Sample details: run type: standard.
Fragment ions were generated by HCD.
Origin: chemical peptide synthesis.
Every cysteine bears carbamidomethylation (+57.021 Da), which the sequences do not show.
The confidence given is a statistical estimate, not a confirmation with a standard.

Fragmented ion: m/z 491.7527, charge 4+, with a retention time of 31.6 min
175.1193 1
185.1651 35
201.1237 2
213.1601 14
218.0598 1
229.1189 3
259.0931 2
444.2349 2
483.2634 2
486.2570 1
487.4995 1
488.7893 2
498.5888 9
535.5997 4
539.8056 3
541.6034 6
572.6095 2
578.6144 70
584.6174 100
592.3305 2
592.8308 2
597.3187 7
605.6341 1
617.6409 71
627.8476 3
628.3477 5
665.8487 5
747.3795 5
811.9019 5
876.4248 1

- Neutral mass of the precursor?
  Subtract 1.00728 from the m/z and multiply the result by 4: 1962.982 Da.

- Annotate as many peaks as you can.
  175.1193 → y1
483.2634 → y7^2
539.8056 → y8^2
597.3187 → y9^2
665.8487 → y10^2
444.2349 → y10^3
747.3795 → y11^2
498.5888 → y11^3
811.9019 → y12^2
541.6034 → y12^3
876.4248 → y13^2
584.6174 → y13^3
617.6409 → y14^3
213.1601 → b2
185.1651 → a2
487.4995 → prec-17^4
201.1237 → int(VE-28)
229.1189 → int(VE)
259.0931 → int(EE)

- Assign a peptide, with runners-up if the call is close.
  IVEEYHDLYTLQRER (near certain, 99%)

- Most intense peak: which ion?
  The identity of the m/z 584.6174 peak is y13^3: the last 13 residues (EEYHDLYTLQRER), charge 3+.

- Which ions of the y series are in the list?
  y1, y7, y8, y9, y10, y11, y12, y13 and y14.

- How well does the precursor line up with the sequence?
  Error in ppm: +0.9 (calculated m/z 491.7523).